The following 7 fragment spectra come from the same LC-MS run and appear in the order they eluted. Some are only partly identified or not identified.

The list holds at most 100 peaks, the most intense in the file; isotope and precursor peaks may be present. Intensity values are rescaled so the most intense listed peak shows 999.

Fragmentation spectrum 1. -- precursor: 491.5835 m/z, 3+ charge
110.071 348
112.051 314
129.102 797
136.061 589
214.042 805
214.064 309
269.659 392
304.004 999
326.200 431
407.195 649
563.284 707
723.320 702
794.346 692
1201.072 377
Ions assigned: y3 (407.195); y5 (563.284); y6 (723.320); y7 (794.346); y1-H2O (129.102); imm H (110.071)
Ranking: {"HKQTAIAC(cam)GVMEK": "good"}
Protein's organism: Helicobacter cinaedi
Order taken from the database: H1-I6, G9-V10, M11-K13

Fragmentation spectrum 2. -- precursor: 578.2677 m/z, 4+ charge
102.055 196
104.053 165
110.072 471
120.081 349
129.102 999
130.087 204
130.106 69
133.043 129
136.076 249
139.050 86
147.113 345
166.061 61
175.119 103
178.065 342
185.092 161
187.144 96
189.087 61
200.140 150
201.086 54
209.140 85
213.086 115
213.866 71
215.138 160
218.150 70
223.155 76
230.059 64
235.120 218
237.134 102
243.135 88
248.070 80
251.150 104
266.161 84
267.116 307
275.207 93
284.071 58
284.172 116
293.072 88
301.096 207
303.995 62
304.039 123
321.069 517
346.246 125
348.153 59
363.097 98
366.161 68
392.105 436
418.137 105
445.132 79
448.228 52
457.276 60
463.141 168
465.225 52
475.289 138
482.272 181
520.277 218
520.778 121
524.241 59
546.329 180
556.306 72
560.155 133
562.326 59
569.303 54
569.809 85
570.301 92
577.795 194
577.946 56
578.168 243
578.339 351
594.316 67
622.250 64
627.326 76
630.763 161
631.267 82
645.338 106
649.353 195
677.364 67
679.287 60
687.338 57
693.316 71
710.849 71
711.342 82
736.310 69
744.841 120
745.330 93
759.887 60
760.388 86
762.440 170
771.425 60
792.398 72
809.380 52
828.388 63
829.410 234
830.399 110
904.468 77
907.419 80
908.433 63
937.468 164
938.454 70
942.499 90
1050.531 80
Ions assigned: y1 (147.113); y2 (275.207); y3 (346.246); y4 (475.289); y5 (546.329); y8 (937.468); y9 (1050.531); y10++ (594.316); y12++ (687.338); y13++ (744.841); y14++ (809.380); b3 (366.161); b4 (465.225); b6 (693.316); b11++ (630.763); b18+++ (679.287); y1-H2O (129.102); y1-NH3 (130.087); y4-H2O (457.276); b3-H2O (348.153); b11-NH3++ (622.250); b13-NH3++ (736.310); internal PHVN (448.228); imm E (102.055); imm M (104.053); imm H (110.072); imm F (120.081); y1-H2O 13C (130.106); b11++ 13C (631.267)
Ranking: {"MPHVNNEDGEHIDFEAEAKK": "firm"}
Order taken from the database: M1-H3, G9-E10, D13-E15

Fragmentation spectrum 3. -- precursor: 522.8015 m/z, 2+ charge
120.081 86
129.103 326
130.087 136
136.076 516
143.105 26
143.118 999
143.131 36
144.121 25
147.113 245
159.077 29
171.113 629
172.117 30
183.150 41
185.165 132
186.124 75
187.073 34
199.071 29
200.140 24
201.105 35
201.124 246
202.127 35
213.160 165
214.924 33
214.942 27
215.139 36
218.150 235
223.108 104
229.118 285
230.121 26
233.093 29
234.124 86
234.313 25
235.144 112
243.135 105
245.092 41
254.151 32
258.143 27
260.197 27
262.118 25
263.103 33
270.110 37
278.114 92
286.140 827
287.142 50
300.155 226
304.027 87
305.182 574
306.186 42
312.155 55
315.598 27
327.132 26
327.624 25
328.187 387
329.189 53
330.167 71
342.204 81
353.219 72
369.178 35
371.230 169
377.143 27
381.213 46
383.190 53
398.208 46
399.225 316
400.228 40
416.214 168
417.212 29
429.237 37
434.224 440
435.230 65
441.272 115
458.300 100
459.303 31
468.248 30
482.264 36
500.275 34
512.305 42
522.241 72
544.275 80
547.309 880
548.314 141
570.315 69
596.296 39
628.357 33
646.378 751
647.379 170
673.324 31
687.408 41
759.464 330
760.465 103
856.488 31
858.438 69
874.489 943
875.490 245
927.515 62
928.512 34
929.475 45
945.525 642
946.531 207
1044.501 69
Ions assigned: y1 (147.113); y2 (218.150); y3 (305.182); y4 (434.224); y5 (547.309); y6 (646.378); y7 (759.464); y8 (874.489); y9 (945.525); b2 (171.113); b3 (286.140); b4 (399.225); y1-H2O (129.103); y1-NH3 (130.087); y2-H2O (200.140); y2-NH3 (201.124); y4-H2O (416.214); y7-H2O++ (371.230); y8-NH3++ (429.237); y9-H2O (927.515); b4-H2O (381.213); a2 (143.118); a3 (258.143); internal SA (159.077); internal LV-CO (185.165); internal AD (187.073); internal LV (213.160); internal IE-CO (215.139); internal DL (229.118); internal IE (243.135); internal ADL (300.155); internal IES-H2O (312.155); internal DLV (328.187); internal IES (330.167); internal VIE (342.204); internal DLVI (441.272); a2 13C (144.121); b2 13C (172.117); y2-NH3 13C (202.127); internal DL 13C (230.121); b3 13C (287.142); y3 13C (306.186); internal DLV 13C (329.189); b4 13C (400.228); y4 13C (435.230); y5 13C (548.314); y6 13C (647.379); y7 13C (760.465); y8 13C (875.490); y9-H2O 13C (928.512); y9 13C (946.531)
Ranking: {"VADLVIESAK": "firm"}
Protein's organism: Helicobacter cinaedi
Order taken from the database: none
Further peaks fit a co-eluting peptide: VYNFDAGKEYYAK (3+, m/z 523.25): y4 (544.275); y5 (673.324); y7 (858.438); y8 (929.475); y9 (1044.501)

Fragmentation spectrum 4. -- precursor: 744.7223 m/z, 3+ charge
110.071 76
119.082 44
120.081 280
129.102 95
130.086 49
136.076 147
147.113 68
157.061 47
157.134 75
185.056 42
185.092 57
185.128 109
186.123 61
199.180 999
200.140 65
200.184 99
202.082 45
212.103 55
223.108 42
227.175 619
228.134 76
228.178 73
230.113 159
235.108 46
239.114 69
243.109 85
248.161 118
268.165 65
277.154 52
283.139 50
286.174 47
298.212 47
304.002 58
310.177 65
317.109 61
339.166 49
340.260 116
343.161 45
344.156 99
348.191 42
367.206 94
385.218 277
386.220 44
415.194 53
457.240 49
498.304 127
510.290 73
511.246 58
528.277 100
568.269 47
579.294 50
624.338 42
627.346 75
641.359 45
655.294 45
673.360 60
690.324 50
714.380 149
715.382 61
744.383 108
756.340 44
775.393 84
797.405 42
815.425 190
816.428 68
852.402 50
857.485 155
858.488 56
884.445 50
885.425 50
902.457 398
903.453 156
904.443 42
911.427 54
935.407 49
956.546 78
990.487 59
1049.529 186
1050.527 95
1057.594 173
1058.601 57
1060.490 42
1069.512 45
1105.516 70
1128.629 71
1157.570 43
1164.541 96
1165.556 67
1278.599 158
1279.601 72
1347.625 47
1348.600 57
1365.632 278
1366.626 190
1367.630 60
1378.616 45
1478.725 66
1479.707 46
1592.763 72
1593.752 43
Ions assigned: y1 (147.113); y2 (248.161); y3 (385.218); y4 (498.304); y5 (627.346); y6 (714.380); y7 (815.425); y8 (902.457); y9 (1049.529); y10 (1164.541); y11 (1278.599); y12 (1365.632); y13 (1478.725); y14 (1592.763); y16++ (911.427); b2 (227.175); b3 (340.260); y1-H2O (129.102); y1-NH3 (130.086); y3-H2O (367.206); y7-H2O (797.405); y8-H2O (884.445); y8-NH3 (885.425); y12-H2O (1347.625); y12-NH3 (1348.600); y15-NH3++ (852.402); a2 (199.180); internal IA-CO (157.134); internal IA (185.128); internal NL-CO (200.140); internal SN (202.082); internal TQ-H2O (212.103); internal NL (228.134); internal TQ (230.113); internal FS (235.108); internal HT (239.114); internal QN (243.109); internal IAT-H2O (268.165); internal IAT (286.174); internal IIA (298.212); internal SND (317.109); internal TQN (344.156); internal ATQN (415.194); internal TQNL (457.240); imm H (110.071); imm F (120.081); a2 13C (200.184); b2 13C (228.178); y3 13C (386.220); y6 13C (715.382); y7 13C (816.428); y8 13C (903.453); y9 13C (1050.527); y11 13C (1279.601); y12 13C (1366.626); y12 13C2 (1367.630)
Ranking: {"LIIATQNLSNDFSTSEIHTK": "firm"}
Order taken from the database: T5-Q6

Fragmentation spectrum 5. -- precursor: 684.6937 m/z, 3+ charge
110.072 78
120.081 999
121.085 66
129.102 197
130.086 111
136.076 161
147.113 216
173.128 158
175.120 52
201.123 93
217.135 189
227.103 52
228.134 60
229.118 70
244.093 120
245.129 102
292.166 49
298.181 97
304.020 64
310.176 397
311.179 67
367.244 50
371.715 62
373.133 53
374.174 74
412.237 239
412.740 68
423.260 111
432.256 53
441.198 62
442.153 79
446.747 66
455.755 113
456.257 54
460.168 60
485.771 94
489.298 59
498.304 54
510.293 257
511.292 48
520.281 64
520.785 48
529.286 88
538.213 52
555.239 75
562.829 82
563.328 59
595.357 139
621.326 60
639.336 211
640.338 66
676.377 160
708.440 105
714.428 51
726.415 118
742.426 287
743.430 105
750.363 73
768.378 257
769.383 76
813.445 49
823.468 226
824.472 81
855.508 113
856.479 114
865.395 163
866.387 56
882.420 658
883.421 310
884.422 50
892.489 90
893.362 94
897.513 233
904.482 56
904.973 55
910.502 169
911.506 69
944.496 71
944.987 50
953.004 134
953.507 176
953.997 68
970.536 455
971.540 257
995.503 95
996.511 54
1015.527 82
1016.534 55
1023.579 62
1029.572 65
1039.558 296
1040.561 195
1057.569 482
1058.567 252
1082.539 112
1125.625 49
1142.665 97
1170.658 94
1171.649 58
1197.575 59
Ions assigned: y1 (147.113); y2 (310.176); y3 (423.260); y4 (510.293); y5 (639.336); y6 (768.378); y7 (882.420); y8 (995.503); y9 (1082.539); y10 (1197.575); y15++ (904.482); y16++ (953.004); b2 (245.129); b6 (742.426); b6++ (371.715); b7 (855.508); b8 (970.536); b8++ (485.771); b9 (1057.569); b9++ (529.286); b10 (1170.658); y1-H2O (129.102); y1-NH3 (130.086); y2-H2O (292.166); y5-H2O (621.326); y6-H2O (750.363); y7-NH3 (865.395); b8-NH3 (953.507); b9-H2O (1039.558); b9-H2O++ (520.281); a2 (217.135); a6 (714.428); a9 (1029.572); a10 (1142.665); internal SL-CO (173.128); internal SL (201.123); internal LN (228.134); internal VE (229.118); internal NE (244.093); internal PLR (367.244); internal NEE (373.133); internal NEES (460.168); internal LRVE (498.304); internal PLRVE (595.357); internal PLRVEL (708.440); imm F (120.081); imm Y (136.076); imm F 13C (121.085); y2 13C (311.179); y4 13C (511.292); b9-H2O++ 13C (520.785); y5 13C (640.338); b6 13C (743.430); y6 13C (769.383); y7 13C (883.421); y7 13C2 (884.422); b8 13C (971.540); y8 13C (996.511); b9-H2O 13C (1040.561); b9 13C (1058.567)
Ranking: {"FPLRVELDSLNEESLYK": "firm"}
Protein's organism: Helicobacter cinaedi
Order taken from the database: L3-E6

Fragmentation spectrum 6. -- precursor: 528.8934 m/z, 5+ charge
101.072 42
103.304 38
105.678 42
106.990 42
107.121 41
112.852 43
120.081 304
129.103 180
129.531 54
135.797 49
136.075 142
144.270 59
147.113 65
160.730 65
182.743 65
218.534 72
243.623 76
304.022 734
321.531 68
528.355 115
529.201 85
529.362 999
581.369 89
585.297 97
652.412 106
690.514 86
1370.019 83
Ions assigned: y1 (147.113); y5 (581.369); y6 (652.412); b6 (585.297); y1-H2O (129.103); imm Q (101.072); imm F (120.081)
Ranking: {"KVGANDTLFGSITKDEIAQALLAHK": "tentative"}

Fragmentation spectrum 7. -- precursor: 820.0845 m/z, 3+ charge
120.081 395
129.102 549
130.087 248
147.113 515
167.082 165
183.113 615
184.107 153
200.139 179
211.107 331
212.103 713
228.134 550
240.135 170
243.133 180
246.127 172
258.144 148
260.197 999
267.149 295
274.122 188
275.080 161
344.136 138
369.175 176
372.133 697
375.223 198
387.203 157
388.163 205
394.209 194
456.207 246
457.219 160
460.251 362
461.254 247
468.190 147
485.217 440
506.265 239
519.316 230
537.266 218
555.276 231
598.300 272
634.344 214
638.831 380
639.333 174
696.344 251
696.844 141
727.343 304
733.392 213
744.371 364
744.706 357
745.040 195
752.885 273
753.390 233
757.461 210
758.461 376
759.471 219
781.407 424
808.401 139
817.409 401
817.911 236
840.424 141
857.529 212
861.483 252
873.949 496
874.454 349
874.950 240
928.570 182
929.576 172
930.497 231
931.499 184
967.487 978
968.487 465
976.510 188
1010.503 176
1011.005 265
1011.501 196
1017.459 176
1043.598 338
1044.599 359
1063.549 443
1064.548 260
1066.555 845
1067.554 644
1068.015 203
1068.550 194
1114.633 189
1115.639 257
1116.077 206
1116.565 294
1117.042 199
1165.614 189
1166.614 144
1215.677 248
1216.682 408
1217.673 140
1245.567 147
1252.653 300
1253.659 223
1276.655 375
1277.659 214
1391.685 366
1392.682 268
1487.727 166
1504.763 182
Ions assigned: y1 (147.113); y2 (260.197); y3 (375.223); y4 (506.265); y6 (733.392); y7 (861.483); y8 (976.510); y9 (1063.549); y12 (1276.655); y12++ (638.831); y13 (1391.685); y13++ (696.344); y14 (1504.763); y14++ (752.885); y15++ (817.409); y16++ (873.949); y17++ (930.497); y18++ (1010.503); b2 (228.134); y1-H2O (129.102); y1-NH3 (130.087); y14-NH3 (1487.727); y14-NH3++ (744.371); b2-NH3 (211.107); b7-NH3 (808.401); a2 (200.139); internal PNC(cam) (372.133); internal C(cam)LL (387.203); internal NC(cam)L (388.163); internal PNC(cam)L (485.217); internal PNC(cam)LL (598.300); internal PNC(cam)LLE (727.343); y12++ 13C (639.333); y13++ 13C (696.844); y14++ 13C (753.390); y15++ 13C (817.911); y16++ 13C (874.454); y16++ 13C2 (874.950); y18++ 13C (1011.005); y18++ 13C2 (1011.501); y9 13C (1064.548); y12 13C (1277.659); y13 13C (1392.682)
Ranking: {"LNPNC(cam)LLEIDGGVSDKNIMDLK": "firm"}
Protein's organism: Helicobacter cinaedi
Order taken from the database: L1-N2, P3-N4, G11-V13, N17-I18

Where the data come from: The sample was taken from Helicobacter cinaedi CCUG 18818 = ATCC BAA-847. Sample details: strain: ATCC BAA-847. Digestion of the proteins employed trypsin. The instrument used was Q Exactive HF.